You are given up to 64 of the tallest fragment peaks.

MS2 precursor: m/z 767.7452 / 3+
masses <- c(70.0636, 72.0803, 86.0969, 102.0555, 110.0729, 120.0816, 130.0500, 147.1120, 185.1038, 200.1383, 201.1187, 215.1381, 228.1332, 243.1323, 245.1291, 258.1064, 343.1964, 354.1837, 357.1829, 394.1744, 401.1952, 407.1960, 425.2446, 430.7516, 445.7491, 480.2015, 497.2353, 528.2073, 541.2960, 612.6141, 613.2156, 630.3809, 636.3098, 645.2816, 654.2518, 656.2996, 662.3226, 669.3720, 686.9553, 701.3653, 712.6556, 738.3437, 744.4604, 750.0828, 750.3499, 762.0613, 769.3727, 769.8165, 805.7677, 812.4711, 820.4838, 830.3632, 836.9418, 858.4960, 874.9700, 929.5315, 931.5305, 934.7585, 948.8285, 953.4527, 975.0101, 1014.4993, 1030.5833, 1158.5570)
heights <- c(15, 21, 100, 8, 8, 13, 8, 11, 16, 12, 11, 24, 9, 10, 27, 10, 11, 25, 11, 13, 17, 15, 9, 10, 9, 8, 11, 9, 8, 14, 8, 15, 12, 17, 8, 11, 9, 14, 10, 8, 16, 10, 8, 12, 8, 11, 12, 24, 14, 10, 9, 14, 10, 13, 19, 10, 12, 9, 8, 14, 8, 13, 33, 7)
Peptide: LESANFPALSQLTADLLQELK, probability 90%
Modified residues: none | Chemical formula: C103H169N25O34 | Calculated mass: 2300.2264 Da | Error: -5.5 ppm | Backbone bonds with an ion: 9 of 20 | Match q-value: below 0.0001 | From protein: DUF541 domain-containing protein (PP_0886, Q88PG4) | Precursor neutral mass: 2300.214 Da
Peak identities: 147.11 y1, 630.38 y5, 858.50 y7, 929.53 y8, 1030.58 y9, 243.13 b2, 401.20 b4, 662.32 b6, 1158.56 b11, 497.24 b5-H2O, 645.28 b6-NH3, 215.14 a2, 762.06 p-NH3^3, 343.20 QLT internal, 70.06 P immonium, 86.10 L/I immonium, 102.06 E immonium, 120.08 F immonium

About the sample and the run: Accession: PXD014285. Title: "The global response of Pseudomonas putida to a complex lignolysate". The biological source of the sample is Pseudomonas putida KT2440. Recorded for this sample: strain: KT2440; material: cell pellet; time: 10 hours. Proteolytic enzyme: trypsin. MS used: 6550 iFunnel Q-TOF LC/MS.